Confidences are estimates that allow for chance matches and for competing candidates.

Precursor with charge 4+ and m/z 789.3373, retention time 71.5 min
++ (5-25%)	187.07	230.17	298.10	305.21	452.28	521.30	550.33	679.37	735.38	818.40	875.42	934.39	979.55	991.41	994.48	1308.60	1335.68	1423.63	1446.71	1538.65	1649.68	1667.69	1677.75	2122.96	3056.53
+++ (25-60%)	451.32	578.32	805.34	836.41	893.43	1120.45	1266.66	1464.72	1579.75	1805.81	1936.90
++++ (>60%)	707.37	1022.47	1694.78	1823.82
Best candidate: [TMTpro]-FS[Phospho]GEEGEIEDDES[Phospho]GTENREEK[TMTpro] (0.95)
Modified residues: a TMTpro tag on the N-terminus, phosphorylation on S2, phosphorylation on S13 and a TMTpro tag on K21
Formula: C111[13C]14H196N28[15N]4O58P2
Mass error: +0.1 ppm
Share of listed intensity explained: 73%
Backbone bonds with an ion: 8 of 20
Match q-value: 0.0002
Source protein: Thyroid hormone receptor-associated protein 3 (Thrap3, Q569Z6)
Order not fixed by the main ion series: S2-E4, I8-S13, G14-E16, N17-E20
Ions assigned: y13-H3PO4 1823.82, y12-H3PO4 1694.78, b7-H3PO4 1022.47, b4-H3PO4 707.37, y10-H3PO4 1464.72, y11-H3PO4 1579.75, b7 1120.45, b3-H3PO4 578.32, y8 1266.66, y14-H3PO4 1936.90, b6-H3PO4 893.43, b5-H3PO4 836.41, y1 451.32, b4 805.34, y9-H3PO4 1335.68, internal-GE 187.07, y5 979.55, b5 934.39, b6 991.41, b2-H3PO4 521.30, b1 452.28, tag ion 305.21, y16-H3PO4 2122.96

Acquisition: The sample was prepared from Mus musculus. Conditions of this sample: material: chondrocytes; extract: phosphopeptide enriched (Fe-NTA); fraction: 11. Protein cleavage by trypsin. The mass spectrometer used for acquisition was Orbitrap Fusion Lumos.